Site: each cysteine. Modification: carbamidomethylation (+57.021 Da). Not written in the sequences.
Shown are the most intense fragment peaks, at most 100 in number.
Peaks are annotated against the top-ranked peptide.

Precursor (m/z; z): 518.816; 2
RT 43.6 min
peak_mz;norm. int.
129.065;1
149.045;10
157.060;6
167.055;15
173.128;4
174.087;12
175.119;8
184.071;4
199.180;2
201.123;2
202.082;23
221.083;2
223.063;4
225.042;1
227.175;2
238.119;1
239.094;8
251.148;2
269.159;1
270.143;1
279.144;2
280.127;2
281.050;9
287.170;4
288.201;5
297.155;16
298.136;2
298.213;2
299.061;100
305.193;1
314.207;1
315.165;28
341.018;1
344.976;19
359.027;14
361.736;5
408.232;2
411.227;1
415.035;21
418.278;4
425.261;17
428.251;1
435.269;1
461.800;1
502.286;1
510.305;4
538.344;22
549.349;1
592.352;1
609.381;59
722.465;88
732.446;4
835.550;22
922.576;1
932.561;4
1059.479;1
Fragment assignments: y1 +R = 175.119, y2 +L = 288.201, y3 +H = 425.261, y4 +L = 538.344, y5 +A = 609.381, y5^2 = 305.193, y6 +L = 722.465, y6^2 = 361.736, y7 +I = 835.550, y7^2 = 418.278, y8 +S = 922.576, b2 +NS = 202.082, b3 +I = 315.165, b4 +L = 428.251, y3-NH3 = 408.232, y5-NH3 = 592.352, b2-H2O = 184.071, b3-H2O = 297.155, b3-NH3 = 298.136, b4-NH3 = 411.227, a2 = 174.087, a3 = 287.170, prec-NH3^2 = 510.305, int. SI-CO = 173.128, int. IL-CO = 199.180, int. SI = 201.123, int. IL = 227.175, int. LH = 251.148, int. ILA = 298.213, int. SIL = 314.207, int. LALH = 435.269
Best hit: NSILALHLR
Chance of being right: 99%
Molecular formula: C46H81N15O12
Calculated mass: 1035.6189 Da
Backbone bonds with an ion: 8 of 8
Observed mass: 1035.617 Da
Order not shown by the fragments: none

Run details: Species of origin: Homo sapiens. Which fragmentation method? HCD.